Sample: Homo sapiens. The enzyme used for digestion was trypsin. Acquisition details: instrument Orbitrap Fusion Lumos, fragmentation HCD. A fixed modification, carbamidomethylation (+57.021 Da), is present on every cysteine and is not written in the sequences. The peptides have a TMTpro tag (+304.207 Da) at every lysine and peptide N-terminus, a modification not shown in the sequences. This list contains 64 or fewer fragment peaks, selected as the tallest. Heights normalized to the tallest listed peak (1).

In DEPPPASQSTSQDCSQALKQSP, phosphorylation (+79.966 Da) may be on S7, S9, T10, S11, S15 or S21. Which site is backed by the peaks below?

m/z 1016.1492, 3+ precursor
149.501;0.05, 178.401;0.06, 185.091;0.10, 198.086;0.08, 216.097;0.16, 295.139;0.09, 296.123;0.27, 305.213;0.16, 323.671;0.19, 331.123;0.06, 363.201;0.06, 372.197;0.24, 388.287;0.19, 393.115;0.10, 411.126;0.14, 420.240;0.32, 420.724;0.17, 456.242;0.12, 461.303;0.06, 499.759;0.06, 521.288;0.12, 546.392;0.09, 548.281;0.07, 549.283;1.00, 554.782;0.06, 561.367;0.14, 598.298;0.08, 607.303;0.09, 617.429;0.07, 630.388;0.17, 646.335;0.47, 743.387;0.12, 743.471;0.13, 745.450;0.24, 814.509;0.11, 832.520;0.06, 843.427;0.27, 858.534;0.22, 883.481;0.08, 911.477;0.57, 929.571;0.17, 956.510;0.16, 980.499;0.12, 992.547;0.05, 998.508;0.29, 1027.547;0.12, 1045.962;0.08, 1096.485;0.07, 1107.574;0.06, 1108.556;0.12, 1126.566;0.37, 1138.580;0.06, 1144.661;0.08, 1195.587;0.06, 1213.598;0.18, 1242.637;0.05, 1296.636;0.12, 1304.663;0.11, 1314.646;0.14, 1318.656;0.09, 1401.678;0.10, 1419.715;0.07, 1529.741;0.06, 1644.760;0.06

Assigned site S21: DEPPPASQSTSQDCSQALKQS(+79.97)P. There is a fit between y3+ at 411.126, y4+ at 843.427 and y5+ at 956.510 and S21, and none between y3+ at 411.126, y4+ at 843.427 and y5+ at 956.510 and S15. S21 accounts for y3+ at 411.126, y4+ at 843.427 and y5+ at 956.510, which S11 cannot do. A modification at S21 accounts for y4+ at 843.427, y5+ at 956.510 and b10+ at 1314.646, whereas one at T10 does not.

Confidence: very strong, 99%
Annotated peaks:
| m/z | ion |
|---|---|
| 411.13 | y3+ |
| 843.43 | y4+ |
| 956.51 | y5+ |
| 1027.55 | y6+ |
| 1242.64 | y8+ |
| 420.24 | b1+ |
| 549.28 | b2+ |
| 646.34 | b3+ |
| 743.39 | b4+ |
| 911.48 | b6+ |
| 998.51 | b7+ |
| 1126.57 | b8+ |
| 1213.60 | b9+ |
| 1314.65 | b10+ |
| 1401.68 | b11+ |
| 1529.74 | b12+ |
| 1644.76 | b13+ |
| 1318.66 | b19++ |
| 185.09 | y2-H3PO4+ |
| 393.12 | y3-H2O+ |
| 745.45 | y4-H3PO4+ |
| 858.53 | y5-H3PO4+ |
| 929.57 | y6-H3PO4+ |
| 1138.58 | y7-NH3+ |
| 1144.66 | y8-H3PO4+ |
| 1419.72 | y10-H3PO4+ |
| 980.50 | b7-H2O+ |
| 1108.56 | b8-H2O+ |
| 1195.59 | b9-H2O+ |
| 1296.64 | b10-H2O+ |
| 521.29 | a2+ |
| 883.48 | a6+ |
| 198.09 | int. SQ-H2O |
| 216.10 | int. SQ |
| 331.12 | int. SQD |
| 363.20 | int. PPPA |
| 546.39 | int. LK |
| 561.37 | int. KQ |
| 617.43 | int. ALK |
| 305.21 | tag ion |